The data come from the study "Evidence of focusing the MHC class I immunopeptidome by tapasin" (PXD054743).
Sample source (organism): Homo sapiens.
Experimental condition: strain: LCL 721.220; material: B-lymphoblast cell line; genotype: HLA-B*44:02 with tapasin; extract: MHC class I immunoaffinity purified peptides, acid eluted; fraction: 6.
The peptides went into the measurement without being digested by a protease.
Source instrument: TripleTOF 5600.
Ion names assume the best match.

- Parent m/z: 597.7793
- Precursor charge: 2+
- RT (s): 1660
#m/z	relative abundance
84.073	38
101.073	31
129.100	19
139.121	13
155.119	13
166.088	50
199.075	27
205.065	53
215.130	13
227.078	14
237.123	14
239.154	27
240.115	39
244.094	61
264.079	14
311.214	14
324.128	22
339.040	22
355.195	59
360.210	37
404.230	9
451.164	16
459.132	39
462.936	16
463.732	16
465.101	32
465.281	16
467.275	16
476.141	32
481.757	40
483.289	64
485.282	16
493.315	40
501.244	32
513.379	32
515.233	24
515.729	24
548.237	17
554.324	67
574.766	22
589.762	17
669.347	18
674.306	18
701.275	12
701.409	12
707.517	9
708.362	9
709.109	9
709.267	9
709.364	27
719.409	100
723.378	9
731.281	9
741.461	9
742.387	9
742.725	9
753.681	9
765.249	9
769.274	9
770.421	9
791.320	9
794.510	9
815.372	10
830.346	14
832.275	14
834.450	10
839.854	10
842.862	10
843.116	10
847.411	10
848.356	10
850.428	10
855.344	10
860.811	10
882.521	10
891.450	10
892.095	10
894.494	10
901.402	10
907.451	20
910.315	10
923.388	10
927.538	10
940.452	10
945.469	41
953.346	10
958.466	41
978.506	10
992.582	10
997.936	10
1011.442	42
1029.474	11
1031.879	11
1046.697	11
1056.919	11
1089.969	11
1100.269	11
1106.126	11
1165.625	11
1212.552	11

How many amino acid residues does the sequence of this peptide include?
It has 10 residues.

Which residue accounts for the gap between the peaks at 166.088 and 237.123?
Delta = 71.035; match: alanine (A) (residue mass 71.037).

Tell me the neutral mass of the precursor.
The m/z less the proton mass (1.00728), all multiplied by 2, is 1193.544 Da.

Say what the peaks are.
| m/z | ion |
|---|---|
| 166.088 | y1 |
| 237.123 | y2 |
| 493.315 | y4 |
| 719.409 | y6 |
| 360.210 | y6++ |
| 834.450 | y7 |
| 481.757 | y8++ |
| 476.141 | b4 |
| 830.346 | b7 |
| 1029.474 | b9 |
| 515.233 | b9++ |
| 701.409 | y6-H2O |
| 945.469 | y8-NH3 |
| 1011.442 | b9-H2O |
| 205.065 | a2 |
| 101.073 | imm Q |

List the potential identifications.
1. CEQDPEKKAF, firm